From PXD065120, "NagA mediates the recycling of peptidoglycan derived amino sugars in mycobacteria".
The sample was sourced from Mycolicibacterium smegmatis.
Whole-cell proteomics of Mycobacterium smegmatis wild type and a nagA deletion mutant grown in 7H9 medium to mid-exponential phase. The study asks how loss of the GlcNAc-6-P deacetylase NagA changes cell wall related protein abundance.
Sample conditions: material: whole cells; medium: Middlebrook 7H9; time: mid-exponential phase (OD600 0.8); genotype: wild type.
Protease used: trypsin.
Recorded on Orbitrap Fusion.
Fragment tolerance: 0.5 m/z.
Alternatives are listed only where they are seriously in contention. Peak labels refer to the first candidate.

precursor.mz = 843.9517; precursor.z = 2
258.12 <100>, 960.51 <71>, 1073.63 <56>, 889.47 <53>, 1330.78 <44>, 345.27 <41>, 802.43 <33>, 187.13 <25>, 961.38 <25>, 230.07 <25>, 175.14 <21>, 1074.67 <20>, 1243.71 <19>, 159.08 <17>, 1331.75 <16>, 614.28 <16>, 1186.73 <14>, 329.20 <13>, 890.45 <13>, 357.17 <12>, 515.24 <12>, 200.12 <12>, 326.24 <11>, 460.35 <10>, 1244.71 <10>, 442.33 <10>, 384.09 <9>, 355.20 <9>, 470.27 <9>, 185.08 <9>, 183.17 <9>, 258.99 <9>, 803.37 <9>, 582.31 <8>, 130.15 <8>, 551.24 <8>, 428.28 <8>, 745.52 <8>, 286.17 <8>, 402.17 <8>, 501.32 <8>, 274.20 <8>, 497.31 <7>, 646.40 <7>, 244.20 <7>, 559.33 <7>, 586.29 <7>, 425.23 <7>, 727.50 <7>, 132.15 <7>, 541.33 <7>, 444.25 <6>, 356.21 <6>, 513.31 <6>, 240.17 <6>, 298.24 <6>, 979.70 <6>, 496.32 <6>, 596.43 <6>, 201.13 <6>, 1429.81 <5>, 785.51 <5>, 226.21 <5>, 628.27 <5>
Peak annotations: {"175.14": "y1 +R", "274.20": "y2 +V", "345.27": "y3 +A", "460.35": "y4 +D", "559.33": "y5 +V", "745.52": "y6 +W", "802.43": "y7 +G", "889.47": "y8 +S", "960.51": "y9 +A", "1073.63": "y10 +L", "1186.73": "y11 +L", "1243.71": "y12 +G", "1330.78": "y13 +S", "1429.81": "y14 +V", "258.12": "b2 +AW", "357.17": "b3 +V", "444.25": "b4 +S", "501.32": "b5 +G", "614.28": "b6 +L", "442.33": "y4-H2O", "541.33": "y5-H2O", "785.51": "y7-NH3", "240.17": "b2-H2O", "596.43": "b6-H2O", "230.07": "a2", "329.20": "a3", "586.29": "a6", "159.08": "immonium W", "803.37": "y7 M+1", "890.45": "y8 M+1", "961.38": "y9 M+1", "1074.67": "y10 M+1", "1244.71": "y12 M+1", "1331.75": "y13 M+1"}
Candidate: AWVSGLLASGWVDAVR (very strong)
Elemental formula: C78H119N21O21
Explained intensity: 74%
Bonds covered: 14 of 15
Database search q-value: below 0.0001
From protein: Exodeoxyribonuclease III Xth (MSMEI_1617, I7G647)
Position in protein: 190-205
Measured neutral mass: 1685.889 Da